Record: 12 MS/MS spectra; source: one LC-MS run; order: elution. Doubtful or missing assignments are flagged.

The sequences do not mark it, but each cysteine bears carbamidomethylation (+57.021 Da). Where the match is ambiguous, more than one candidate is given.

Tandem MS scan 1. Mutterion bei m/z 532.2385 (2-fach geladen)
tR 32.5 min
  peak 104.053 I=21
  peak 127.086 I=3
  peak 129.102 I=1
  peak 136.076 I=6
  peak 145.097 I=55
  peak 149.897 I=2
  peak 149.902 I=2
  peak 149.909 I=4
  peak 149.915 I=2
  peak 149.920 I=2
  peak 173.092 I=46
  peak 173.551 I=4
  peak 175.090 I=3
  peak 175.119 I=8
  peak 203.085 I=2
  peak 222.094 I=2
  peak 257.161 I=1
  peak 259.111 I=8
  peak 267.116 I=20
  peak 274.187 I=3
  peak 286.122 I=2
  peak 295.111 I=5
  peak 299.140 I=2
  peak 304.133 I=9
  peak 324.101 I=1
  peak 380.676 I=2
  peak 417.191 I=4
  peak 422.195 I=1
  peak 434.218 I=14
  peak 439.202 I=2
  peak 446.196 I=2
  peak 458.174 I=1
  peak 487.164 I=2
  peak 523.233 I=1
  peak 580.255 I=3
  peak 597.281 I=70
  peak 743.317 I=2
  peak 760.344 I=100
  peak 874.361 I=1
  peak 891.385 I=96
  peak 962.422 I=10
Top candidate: TAMYYCVR, probability 99%
Interpreted peaks:
175.119: y(1)
274.187: y(2)
434.218: y(3)
597.281: y(4)
760.344: y(5)
380.676: y(5)^2
891.385: y(6)
446.196: y(6)^2
962.422: y(7)
173.092: b(2)
304.133: b(3)
257.161: y(2)-NH3
417.191: y(3)-NH3
580.255: y(4)-NH3
743.317: y(5)-NH3
874.361: y(6)-NH3
286.122: b(3)-H2O
145.097: a(2)
523.233: prec-H2O^2
175.090: int. AM-CO
203.085: int. AM
267.116: int. MY-CO
295.111: int. MY
324.101: int. YC
458.174: int. MYY
487.164: int. YYC
104.053: imm M
136.076: imm Y

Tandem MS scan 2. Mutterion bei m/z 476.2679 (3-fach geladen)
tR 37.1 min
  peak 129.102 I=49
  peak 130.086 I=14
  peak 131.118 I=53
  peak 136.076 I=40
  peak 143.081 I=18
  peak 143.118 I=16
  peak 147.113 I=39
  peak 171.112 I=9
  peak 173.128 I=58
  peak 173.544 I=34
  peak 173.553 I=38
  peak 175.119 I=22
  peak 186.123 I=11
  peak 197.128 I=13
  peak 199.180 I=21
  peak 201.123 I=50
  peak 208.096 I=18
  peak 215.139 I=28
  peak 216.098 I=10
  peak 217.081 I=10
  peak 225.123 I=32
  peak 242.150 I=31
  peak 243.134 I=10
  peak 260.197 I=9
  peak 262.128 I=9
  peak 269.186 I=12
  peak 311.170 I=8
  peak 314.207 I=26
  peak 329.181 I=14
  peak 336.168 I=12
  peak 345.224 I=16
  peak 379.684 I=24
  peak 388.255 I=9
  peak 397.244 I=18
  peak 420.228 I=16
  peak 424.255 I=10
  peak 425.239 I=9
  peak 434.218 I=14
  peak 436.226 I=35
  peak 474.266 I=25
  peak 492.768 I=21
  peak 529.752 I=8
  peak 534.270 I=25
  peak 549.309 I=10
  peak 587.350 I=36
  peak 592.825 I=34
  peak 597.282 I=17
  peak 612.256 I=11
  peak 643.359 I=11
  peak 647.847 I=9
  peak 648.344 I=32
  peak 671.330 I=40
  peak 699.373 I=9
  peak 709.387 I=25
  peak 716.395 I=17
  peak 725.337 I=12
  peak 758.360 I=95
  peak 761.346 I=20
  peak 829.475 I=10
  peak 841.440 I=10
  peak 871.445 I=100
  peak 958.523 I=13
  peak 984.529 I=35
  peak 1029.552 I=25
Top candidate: LQSLILSHNCLK at M+1, probability 99%
Interpreted peaks:
147.113: y(1)
260.197: y(2)
420.228: y(3)
534.270: y(4)
671.330: y(5)
336.168: y(5)^2
758.360: y(6)
379.684: y(6)^2
871.445: y(7)
436.226: y(7)^2
984.529: y(8)
492.768: y(8)^2
549.309: y(9)^2
592.825: y(10)^2
242.150: b(2)
329.181: b(3)
129.102: y(1)-H2O
130.086: y(1)-NH3
647.847: y(11)-H2O^2
648.344: y(11)-NH3^2
225.123: b(2)-NH3
311.170: b(3)-H2O
424.255: b(4)-H2O
425.239: b(4)-NH3
173.128: int. SL-CO
201.123: int. SL
216.098: int. QS
314.207: int. SLI

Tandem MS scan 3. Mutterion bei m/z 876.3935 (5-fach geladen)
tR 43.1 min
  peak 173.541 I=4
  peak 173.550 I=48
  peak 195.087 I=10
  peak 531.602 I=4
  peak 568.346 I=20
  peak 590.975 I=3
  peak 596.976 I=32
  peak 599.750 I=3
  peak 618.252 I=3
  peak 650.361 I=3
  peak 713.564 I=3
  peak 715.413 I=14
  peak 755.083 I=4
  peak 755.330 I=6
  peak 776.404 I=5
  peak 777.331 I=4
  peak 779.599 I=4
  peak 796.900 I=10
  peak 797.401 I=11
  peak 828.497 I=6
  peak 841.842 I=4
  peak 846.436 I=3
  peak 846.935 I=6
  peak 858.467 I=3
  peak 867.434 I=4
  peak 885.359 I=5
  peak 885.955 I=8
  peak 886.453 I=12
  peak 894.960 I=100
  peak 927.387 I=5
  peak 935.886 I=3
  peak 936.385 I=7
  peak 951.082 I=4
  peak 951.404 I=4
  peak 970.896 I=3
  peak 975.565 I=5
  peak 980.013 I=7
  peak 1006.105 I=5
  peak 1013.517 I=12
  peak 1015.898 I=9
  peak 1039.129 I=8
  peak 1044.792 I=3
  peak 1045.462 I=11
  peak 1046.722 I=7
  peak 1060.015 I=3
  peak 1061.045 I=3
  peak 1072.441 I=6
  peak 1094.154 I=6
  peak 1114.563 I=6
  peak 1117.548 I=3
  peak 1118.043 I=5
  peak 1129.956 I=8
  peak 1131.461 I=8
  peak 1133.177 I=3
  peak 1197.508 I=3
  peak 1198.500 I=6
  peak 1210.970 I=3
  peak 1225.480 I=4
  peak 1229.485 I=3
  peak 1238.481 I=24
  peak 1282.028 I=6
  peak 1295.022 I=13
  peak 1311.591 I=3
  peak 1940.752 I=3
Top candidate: GHPCSVGECGRPMQESTCLDCGLPVGGLNHTPHEGFSAIR at M+1, probability 90%
Interpreted peaks:
650.361: y(6)
1013.517: y(9)
1114.563: y(10)
796.900: y(15)^2
531.602: y(15)^3
846.436: y(16)^2
894.960: y(17)^2
596.976: y(17)^3
980.013: y(19)^2
1117.548: y(21)^2
195.087: b(2)
777.331: b(14)^2
841.842: b(15)^2
885.359: b(16)^2
935.886: b(17)^2
1015.898: b(18)^2
1072.441: b(19)^2
1129.956: b(20)^2
1238.481: b(22)^2
1295.022: b(23)^2
885.955: y(17)-H2O^2
886.453: y(17)-NH3^2
1229.485: b(22)-H2O^2
797.401: y(15)^2+i
846.935: y(16)^2+i
936.385: b(17)^2+i
1118.043: y(21)^2+i

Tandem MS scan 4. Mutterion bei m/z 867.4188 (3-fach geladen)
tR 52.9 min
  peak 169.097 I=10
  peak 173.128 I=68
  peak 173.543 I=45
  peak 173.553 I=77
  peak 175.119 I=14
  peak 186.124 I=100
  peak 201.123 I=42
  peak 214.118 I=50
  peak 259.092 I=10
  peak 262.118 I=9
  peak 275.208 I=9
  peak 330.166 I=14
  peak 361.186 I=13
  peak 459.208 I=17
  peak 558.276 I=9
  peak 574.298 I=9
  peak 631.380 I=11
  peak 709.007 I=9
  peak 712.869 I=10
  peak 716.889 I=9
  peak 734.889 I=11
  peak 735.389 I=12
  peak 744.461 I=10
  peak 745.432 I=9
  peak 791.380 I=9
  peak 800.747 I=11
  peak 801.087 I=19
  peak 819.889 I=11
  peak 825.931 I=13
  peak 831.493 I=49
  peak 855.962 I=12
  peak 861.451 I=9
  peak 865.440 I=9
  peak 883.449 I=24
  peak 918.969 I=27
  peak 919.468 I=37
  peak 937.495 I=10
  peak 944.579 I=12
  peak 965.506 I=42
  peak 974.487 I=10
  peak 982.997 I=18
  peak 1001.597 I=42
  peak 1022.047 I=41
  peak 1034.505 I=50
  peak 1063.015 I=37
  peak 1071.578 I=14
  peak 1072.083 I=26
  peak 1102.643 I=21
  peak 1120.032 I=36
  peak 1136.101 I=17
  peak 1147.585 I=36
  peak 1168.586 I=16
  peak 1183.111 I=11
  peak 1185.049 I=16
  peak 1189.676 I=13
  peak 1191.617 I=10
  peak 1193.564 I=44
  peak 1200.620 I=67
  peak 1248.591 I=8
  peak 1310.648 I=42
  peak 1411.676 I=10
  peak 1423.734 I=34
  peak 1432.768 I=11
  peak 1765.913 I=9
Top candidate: NVFNCQADNILYICENQSLKR at M+1, probability 99%
Interpreted peaks:
175.119: y(1)
631.380: y(5)
745.432: y(6)
1034.505: y(8)
1147.585: y(9)
574.298: y(9)^2
1310.648: y(10)
1423.734: y(11)
825.931: y(13)^2
883.449: y(14)^2
918.969: y(15)^2
982.997: y(16)^2
1063.015: y(17)^2
1120.032: y(18)^2
1193.564: y(19)^2
214.118: b(2)
361.186: b(3)
974.487: y(16)-NH3^2
1185.049: y(19)-NH3^2
186.124: a(2)
919.468: y(15)^2+i

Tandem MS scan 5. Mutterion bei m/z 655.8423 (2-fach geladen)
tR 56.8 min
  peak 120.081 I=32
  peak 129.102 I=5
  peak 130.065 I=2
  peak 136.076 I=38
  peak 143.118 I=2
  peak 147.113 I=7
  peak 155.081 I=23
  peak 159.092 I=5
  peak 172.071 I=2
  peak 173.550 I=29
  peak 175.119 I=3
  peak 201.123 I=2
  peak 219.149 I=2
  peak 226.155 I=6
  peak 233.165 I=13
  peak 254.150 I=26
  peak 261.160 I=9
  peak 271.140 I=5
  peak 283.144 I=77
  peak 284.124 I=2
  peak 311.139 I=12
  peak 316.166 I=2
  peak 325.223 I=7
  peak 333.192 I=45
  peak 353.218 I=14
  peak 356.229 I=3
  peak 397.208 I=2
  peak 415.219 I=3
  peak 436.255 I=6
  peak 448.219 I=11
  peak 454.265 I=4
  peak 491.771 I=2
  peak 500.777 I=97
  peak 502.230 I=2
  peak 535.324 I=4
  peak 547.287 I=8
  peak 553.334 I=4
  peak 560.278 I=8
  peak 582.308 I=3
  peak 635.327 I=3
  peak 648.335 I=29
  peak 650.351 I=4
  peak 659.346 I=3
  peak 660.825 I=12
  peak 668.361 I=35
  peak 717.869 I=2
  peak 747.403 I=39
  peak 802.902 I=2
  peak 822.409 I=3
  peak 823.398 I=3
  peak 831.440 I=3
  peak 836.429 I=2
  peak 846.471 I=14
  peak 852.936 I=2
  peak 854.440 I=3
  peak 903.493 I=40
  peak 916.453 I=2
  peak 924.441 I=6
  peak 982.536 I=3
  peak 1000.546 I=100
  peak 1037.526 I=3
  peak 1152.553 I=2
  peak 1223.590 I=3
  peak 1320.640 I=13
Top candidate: FYPGVVTVDWK, probability 99%
Interpreted peaks:
147.113: y(1)
333.192: y(2)
448.219: y(3)
547.287: y(4)
648.335: y(5)
747.403: y(6)
846.471: y(7)
903.493: y(8)
1000.546: y(9)
500.777: y(9)^2
582.308: y(10)^2
311.139: b(2)
129.102: y(1)-H2O
316.166: y(2)-NH3
982.536: y(9)-H2O
491.771: y(9)-H2O^2
283.144: a(2)
155.081: int. PG
201.123: int. VT
254.150: int. PGV
353.218: int. PGVV
415.219: int. VTVD
454.265: int. PGVVT
502.230: int. TVDW
553.334: int. PGVVTV
120.081: imm F
136.076: imm Y
159.092: imm W

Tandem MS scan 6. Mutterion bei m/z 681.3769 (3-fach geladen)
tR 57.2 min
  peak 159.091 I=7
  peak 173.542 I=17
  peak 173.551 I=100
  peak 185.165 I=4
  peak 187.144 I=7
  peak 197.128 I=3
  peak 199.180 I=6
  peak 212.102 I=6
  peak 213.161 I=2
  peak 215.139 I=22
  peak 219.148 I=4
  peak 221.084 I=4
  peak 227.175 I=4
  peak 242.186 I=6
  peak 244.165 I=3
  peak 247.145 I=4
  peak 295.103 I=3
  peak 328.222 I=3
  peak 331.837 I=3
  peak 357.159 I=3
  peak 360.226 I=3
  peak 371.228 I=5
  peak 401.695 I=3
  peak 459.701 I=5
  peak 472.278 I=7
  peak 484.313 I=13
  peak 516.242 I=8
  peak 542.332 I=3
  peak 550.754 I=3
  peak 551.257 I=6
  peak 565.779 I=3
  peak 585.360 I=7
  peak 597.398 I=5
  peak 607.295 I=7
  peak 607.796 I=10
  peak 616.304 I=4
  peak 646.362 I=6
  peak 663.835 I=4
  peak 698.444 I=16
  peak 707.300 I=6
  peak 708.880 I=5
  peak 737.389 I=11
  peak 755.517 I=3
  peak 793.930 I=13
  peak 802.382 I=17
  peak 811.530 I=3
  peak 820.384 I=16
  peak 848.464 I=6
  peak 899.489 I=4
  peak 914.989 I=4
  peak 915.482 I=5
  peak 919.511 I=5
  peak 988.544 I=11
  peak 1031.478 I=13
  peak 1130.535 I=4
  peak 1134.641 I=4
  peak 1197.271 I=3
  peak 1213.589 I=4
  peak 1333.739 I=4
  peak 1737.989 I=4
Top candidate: IPEHDLDPNVTIILKEPV, probability 90%
Interpreted peaks:
215.139: y(2)
472.278: y(4)
585.360: y(5)
698.444: y(6)
811.530: y(7)
820.384: b(7)
1031.478: b(9)
516.242: b(9)^2
565.779: b(10)^2
616.304: b(11)^2
197.128: y(2)-H2O
1213.589: b(11)-H2O
607.295: b(11)-H2O^2
663.835: b(12)-H2O^2
328.222: int. TII
371.228: int. LKE
484.313: int. ILKE
707.300: int. PEHDLD
607.796: b(11)-H2O^2+i

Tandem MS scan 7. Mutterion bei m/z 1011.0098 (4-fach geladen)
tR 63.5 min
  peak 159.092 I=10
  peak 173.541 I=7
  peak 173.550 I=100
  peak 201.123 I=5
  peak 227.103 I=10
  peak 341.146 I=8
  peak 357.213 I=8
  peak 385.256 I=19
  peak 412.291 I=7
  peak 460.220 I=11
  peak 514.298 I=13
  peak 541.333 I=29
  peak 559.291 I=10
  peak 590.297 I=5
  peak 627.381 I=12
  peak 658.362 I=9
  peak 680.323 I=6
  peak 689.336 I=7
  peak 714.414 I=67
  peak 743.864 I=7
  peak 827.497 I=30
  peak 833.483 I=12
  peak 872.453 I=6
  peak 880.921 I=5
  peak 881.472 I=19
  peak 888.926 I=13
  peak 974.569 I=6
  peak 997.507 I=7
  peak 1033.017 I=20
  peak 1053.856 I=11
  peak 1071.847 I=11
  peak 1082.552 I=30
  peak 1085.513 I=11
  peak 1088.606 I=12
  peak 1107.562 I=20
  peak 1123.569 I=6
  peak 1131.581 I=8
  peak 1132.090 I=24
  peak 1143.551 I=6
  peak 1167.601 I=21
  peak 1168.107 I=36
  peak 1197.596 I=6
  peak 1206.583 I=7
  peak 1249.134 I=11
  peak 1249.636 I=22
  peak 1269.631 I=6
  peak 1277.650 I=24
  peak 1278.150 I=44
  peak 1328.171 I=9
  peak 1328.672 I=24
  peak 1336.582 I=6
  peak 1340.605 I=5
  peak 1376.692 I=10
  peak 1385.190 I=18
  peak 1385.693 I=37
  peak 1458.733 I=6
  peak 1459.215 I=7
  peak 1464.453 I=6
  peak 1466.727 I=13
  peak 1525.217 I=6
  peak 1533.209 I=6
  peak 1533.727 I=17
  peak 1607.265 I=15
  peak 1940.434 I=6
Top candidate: ALKVEPENPEYNTGYAVVAYRQDLDDNFISLEPLR at M+2, probability 99%
Interpreted peaks:
385.256: y(3)
514.298: y(4)
627.381: y(5)
714.414: y(6)
827.497: y(7)
974.569: y(8)
1088.606: y(9)
997.507: y(16)^2
1033.017: y(17)^2
1082.552: y(18)^2
1132.090: y(19)^2
1167.601: y(20)^2
1249.134: y(21)^2
1277.650: y(22)^2
1328.171: y(23)^2
1385.190: y(24)^2
1466.727: y(25)^2
412.291: b(4)
541.333: b(5)
881.472: b(8)
1107.562: b(10)
888.926: b(16)^2
1533.209: b(27)^2
1123.569: y(19)-NH3^2
1376.692: y(24)-NH3^2
201.123: int. IS
227.103: int. EP
341.146: int. PEN
357.213: int. KVE
1168.107: y(20)^2+i
1249.636: y(21)^2+i
1278.150: y(22)^2+i
1328.672: y(23)^2+i
1385.693: y(24)^2+i

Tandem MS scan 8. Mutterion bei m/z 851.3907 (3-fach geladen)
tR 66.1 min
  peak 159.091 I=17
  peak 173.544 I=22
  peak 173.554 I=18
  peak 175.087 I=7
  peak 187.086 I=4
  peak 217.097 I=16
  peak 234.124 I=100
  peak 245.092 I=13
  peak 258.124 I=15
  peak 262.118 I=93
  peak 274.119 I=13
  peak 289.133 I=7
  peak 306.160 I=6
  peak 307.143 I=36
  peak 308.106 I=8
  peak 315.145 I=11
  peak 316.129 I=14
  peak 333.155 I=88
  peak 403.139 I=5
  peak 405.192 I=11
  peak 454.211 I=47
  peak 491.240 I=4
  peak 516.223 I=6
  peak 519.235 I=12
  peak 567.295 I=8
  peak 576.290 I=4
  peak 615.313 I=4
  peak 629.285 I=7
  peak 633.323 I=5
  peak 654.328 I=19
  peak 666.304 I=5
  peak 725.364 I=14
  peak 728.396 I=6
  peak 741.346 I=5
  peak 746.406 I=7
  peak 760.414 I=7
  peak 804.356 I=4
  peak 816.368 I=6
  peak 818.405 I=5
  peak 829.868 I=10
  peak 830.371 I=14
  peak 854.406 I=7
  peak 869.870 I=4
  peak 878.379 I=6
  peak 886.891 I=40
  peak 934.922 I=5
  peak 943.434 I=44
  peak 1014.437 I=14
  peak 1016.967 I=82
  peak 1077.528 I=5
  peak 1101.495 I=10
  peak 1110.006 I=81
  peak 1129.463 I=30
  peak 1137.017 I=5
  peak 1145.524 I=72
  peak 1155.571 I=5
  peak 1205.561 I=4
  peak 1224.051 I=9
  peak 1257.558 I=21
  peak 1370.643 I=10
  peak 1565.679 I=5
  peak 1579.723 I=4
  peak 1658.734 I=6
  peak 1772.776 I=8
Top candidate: NFAWFLNCQLKDCEASIFCK at M+1, probability 99%
Interpreted peaks:
307.143: y(2)
454.211: y(3)
567.295: y(4)
654.328: y(5)
725.364: y(6)
854.406: y(7)
1014.437: y(8)
1129.463: y(9)
1257.558: y(10)
629.285: y(10)^2
1370.643: y(11)
1658.734: y(13)
829.868: y(13)^2
1772.776: y(14)
886.891: y(14)^2
943.434: y(15)^2
1016.967: y(16)^2
1110.006: y(17)^2
1145.524: y(18)^2
262.118: b(2)
333.155: b(3)
519.235: b(4)
666.304: b(5)
289.133: y(2)-H2O
741.346: y(12)-NH3^2
878.379: y(14)-NH3^2
934.922: y(15)-NH3^2
1101.495: y(17)-NH3^2
1137.017: y(18)-NH3^2
245.092: b(2)-NH3
315.145: b(3)-H2O
316.129: b(3)-NH3
234.124: a(2)
491.240: a(4)
258.124: int. AW
308.106: int. FC
403.139: int. NCQ
405.192: int. FAW
516.223: int. LNCQ
159.091: imm W
830.371: y(13)^2+i

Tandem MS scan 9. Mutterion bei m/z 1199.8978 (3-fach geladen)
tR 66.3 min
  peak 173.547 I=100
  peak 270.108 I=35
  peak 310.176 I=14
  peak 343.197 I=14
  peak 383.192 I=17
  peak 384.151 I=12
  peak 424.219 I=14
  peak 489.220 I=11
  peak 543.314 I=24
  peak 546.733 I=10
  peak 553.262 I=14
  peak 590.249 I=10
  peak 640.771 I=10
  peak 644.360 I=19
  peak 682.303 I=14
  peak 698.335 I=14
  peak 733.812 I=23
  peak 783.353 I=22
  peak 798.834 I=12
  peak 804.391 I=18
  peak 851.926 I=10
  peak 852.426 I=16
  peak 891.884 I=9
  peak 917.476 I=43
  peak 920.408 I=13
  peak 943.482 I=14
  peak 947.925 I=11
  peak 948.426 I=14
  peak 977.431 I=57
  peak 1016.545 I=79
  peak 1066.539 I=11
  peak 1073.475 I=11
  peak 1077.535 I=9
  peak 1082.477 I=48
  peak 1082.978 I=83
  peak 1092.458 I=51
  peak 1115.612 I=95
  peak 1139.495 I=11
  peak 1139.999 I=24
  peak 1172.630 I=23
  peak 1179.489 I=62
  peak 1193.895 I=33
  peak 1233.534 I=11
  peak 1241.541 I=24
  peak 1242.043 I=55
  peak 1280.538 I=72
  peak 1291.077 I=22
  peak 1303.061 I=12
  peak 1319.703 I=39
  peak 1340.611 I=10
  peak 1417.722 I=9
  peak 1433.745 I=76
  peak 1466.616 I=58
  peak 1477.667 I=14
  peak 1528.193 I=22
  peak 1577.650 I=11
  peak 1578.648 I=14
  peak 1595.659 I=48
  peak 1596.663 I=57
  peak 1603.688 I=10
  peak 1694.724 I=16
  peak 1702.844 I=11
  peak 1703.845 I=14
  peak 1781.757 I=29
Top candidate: KDVSLTCLVVGFNPGDISVEWTSN(+0.98)GHTEENYK at M+1, probability 90%
Interpreted peaks:
310.176: y(2)
424.219: y(3)
553.262: y(4)
682.303: y(5)
783.353: y(6)
920.408: y(7)
977.431: y(8)
489.220: y(8)^2
1092.458: y(9)
546.733: y(9)^2
1179.489: y(10)
590.249: y(10)^2
1280.538: y(11)
640.771: y(11)^2
1466.616: y(12)
733.812: y(12)^2
1595.659: y(13)
1694.724: y(14)
1781.757: y(15)
947.925: y(16)^2
1082.477: y(19)^2
1139.495: y(20)^2
1241.541: y(22)^2
1291.077: y(23)^2
1340.611: y(24)^2
343.197: b(3)
543.314: b(5)
644.360: b(6)
804.391: b(7)
917.476: b(8)
1016.545: b(9)
1115.612: b(10)
1172.630: b(11)
1319.703: b(12)
1433.745: b(13)
1702.844: b(16)
851.926: b(16)^2
1577.650: y(13)-H2O
1073.475: y(19)-H2O^2
1193.895: prec-NH3^3
270.108: int. PGD
383.192: int. PGDI
384.151: int. NPGD
852.426: b(16)^2+i
948.426: y(16)^2+i
1082.978: y(19)^2+i
1139.999: y(20)^2+i
1242.043: y(22)^2+i
1578.648: y(13)-H2O+i
1596.663: y(13)+i
1703.845: b(16)+i

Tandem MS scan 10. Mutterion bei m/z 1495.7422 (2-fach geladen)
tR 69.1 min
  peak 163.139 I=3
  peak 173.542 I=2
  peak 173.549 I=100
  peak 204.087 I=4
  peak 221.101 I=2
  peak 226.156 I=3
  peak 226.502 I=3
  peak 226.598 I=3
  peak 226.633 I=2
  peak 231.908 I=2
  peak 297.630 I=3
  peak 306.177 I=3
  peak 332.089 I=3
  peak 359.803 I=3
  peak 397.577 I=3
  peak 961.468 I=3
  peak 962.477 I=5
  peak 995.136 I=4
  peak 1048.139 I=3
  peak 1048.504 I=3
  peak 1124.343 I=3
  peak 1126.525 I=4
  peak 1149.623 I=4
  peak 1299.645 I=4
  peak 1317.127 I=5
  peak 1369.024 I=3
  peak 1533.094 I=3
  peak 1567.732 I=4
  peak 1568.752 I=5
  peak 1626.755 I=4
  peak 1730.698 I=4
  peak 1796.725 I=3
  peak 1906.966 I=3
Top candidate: TLSYPQTNVFVICFSIASPPSYENVR at M+1, probability 60%
Interpreted peaks:
961.468: y(8)
1048.504: y(9)
1626.755: y(14)
962.477: y(8)+i

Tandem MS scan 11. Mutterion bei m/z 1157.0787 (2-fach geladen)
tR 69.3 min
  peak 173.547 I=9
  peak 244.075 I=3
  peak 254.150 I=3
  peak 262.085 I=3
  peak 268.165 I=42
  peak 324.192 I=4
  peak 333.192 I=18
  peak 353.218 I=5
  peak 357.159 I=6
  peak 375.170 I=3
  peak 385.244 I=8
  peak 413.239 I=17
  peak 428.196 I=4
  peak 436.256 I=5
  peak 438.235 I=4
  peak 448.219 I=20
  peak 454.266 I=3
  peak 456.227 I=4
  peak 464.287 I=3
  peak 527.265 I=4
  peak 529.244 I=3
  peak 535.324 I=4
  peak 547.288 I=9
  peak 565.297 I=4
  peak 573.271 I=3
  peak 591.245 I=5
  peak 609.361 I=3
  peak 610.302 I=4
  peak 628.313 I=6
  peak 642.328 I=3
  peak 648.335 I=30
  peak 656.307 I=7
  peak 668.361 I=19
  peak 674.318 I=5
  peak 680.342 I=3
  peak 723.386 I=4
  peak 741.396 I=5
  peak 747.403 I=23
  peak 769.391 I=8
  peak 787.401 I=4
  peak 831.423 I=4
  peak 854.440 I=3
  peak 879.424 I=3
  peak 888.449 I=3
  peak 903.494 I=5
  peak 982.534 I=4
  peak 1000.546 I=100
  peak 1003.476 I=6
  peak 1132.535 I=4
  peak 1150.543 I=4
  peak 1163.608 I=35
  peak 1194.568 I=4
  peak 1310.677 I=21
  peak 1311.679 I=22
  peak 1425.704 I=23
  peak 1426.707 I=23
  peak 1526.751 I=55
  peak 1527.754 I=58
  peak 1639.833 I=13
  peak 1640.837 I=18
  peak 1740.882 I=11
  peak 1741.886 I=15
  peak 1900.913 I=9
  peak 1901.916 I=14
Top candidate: no confident match

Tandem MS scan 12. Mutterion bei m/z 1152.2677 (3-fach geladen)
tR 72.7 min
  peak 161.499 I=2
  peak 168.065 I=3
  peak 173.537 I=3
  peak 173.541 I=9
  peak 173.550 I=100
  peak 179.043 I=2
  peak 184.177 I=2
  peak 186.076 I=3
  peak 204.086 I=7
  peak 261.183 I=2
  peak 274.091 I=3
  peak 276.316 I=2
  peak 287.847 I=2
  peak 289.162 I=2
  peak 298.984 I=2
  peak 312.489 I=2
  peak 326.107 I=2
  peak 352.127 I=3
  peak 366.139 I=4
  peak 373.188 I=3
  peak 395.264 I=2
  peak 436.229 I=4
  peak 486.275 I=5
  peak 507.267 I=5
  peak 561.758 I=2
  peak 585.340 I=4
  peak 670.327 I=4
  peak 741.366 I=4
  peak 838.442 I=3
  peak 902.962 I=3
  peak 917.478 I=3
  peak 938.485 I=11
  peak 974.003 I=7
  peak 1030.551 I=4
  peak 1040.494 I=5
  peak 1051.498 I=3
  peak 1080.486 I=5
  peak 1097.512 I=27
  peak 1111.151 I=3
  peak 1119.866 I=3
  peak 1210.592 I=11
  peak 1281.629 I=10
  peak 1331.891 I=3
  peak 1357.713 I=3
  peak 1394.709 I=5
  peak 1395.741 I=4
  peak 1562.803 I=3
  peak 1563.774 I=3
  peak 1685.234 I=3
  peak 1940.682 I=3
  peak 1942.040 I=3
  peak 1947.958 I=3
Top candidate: VLCLVEMSEKPYILEAALIALGNNAAYAFNR at M+1, probability 99%
Interpreted peaks:
289.162: y(2)
436.229: y(3)
507.267: y(4)
670.327: y(5)
741.366: y(6)
1040.494: y(9)
1097.512: y(10)
1210.592: y(11)
1281.629: y(12)
1394.709: y(13)
373.188: b(3)
486.275: b(4)
585.340: b(5)
1562.803: b(13)
838.442: b(14)^2
902.962: b(15)^2
938.485: b(16)^2
974.003: b(17)^2
1030.551: b(18)^2
1080.486: y(10)-NH3

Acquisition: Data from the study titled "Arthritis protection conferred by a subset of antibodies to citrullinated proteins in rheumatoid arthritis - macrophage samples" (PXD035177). The sample is from Mus musculus. The sample: material: macrophage protein extract; treatment: LPS stimulation overnight; dose: 500 ng/ml LPS; extract: immunoprecipitation with biotinylated monoclonal antibody. Proteolytic enzyme: trypsin. The peptide ions were fragmented by HCD; the mass spectrometer was Orbitrap Fusion Lumos.